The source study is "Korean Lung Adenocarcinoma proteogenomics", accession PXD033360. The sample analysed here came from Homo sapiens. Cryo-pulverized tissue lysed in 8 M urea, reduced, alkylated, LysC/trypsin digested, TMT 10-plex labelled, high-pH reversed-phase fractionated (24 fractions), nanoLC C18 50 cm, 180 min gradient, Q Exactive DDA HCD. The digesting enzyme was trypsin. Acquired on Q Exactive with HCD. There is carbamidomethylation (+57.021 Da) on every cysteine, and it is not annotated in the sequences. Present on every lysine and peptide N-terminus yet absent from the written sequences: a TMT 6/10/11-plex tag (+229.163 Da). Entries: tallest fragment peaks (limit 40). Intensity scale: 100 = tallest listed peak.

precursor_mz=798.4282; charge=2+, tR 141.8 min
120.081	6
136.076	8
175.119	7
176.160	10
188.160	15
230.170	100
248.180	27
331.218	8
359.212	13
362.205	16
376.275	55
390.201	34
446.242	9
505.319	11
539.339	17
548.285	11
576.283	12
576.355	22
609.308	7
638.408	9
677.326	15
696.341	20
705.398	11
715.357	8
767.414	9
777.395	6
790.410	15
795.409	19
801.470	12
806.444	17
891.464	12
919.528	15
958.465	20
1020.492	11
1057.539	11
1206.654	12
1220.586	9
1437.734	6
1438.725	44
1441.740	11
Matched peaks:
y1	376.28
y2	505.32
y3	576.36
y4	705.40
y5	806.44
y6	919.53
y8	1206.65
b1	390.20
b2	576.28
b3	677.33
b4	790.41
b5	891.46
b6	1020.49
b8	1220.59
a1	362.21
a2	548.29
tag ion	230.17
Top hit: CWTLTEAEK (99%)
Modifications: only the fixed ones
Elemental formula: C65[13C]8H116N14[15N]2O21S
Monoisotopic mass: 1594.8431 Da
Mass error: -0.8 ppm
Backbone bonds with an ion: 8 of 8
Species: Homo sapiens
Stretches of unproven order: none